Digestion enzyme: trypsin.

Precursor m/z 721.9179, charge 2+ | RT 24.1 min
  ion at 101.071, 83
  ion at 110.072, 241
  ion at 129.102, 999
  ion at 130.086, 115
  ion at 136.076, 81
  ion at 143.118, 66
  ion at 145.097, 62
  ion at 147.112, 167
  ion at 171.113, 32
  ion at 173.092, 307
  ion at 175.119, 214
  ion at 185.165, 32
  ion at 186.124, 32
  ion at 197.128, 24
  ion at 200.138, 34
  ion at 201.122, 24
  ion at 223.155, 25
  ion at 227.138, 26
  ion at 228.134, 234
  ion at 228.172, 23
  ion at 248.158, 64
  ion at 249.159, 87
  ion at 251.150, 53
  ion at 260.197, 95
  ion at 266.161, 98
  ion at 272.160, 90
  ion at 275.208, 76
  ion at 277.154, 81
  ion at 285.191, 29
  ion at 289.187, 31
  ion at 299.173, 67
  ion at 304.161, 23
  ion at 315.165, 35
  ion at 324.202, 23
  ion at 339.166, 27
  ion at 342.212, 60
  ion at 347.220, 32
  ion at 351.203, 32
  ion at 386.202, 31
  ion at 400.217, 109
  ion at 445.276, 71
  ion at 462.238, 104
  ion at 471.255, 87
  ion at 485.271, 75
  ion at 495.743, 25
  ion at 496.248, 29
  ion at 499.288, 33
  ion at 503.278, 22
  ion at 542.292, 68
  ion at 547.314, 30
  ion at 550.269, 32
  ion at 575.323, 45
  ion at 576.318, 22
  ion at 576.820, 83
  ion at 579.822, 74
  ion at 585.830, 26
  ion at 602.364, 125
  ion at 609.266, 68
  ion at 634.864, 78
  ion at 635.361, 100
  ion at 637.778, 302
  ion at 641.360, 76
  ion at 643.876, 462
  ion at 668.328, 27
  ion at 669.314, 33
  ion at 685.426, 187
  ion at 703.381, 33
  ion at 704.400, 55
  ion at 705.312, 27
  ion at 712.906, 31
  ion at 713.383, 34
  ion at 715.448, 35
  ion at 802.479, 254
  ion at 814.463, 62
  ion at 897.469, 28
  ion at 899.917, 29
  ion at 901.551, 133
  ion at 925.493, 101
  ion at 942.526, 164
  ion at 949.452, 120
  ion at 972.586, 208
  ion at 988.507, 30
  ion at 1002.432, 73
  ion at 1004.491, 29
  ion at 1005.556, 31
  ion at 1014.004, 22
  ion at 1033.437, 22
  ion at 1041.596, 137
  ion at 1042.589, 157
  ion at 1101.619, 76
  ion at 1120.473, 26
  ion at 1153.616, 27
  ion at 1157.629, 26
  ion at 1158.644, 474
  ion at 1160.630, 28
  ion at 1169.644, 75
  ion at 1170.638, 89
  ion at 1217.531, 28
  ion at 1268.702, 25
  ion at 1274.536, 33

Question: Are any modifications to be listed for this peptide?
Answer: No.

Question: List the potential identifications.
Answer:
1) GVKGEAVSIGKLER [99%]

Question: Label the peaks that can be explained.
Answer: 175.119 (y(1)); 304.161 (y(2)); 602.364 (y(5)); 715.448 (y(6)); 802.479 (y(7)); 901.551 (y(8)); 972.586 (y(9)); 1101.619 (y(10)); 1158.644 (y(11)); 579.822 (y(11)^2); 643.876 (y(12)^2); 285.191 (b(3)); 342.212 (b(4)); 471.255 (b(5)); 542.292 (b(6)); 641.360 (b(7)); 1268.702 (b(13)); 634.864 (b(13)^2); 400.217 (y(3)-NH3); 635.361 (y(12)-NH3^2); 324.202 (b(4)-H2O); 129.102 (a(2)); 712.906 (precursor-H2O^2); 143.118 (internal AV-CO); 171.113 (internal AV); 186.124 (internal KG); 201.122 (internal SI); 228.172 (internal VK); 315.165 (internal KGE); 386.202 (internal KGEA)

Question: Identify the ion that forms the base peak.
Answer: That's a(2) at m/z 129.102, in other words the first 2 residues (GV), charge 1+, minus CO.

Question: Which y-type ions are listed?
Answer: y1, y2, y5, y6, y7, y8, y9, y10, y11 and y12.

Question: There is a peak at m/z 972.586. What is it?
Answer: The peak at m/z 972.586 is the ion y(9), which here means the last 9 residues (AVSIGKLER), charge 1+.

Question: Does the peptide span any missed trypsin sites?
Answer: Uncut after K3 and K11; total 2.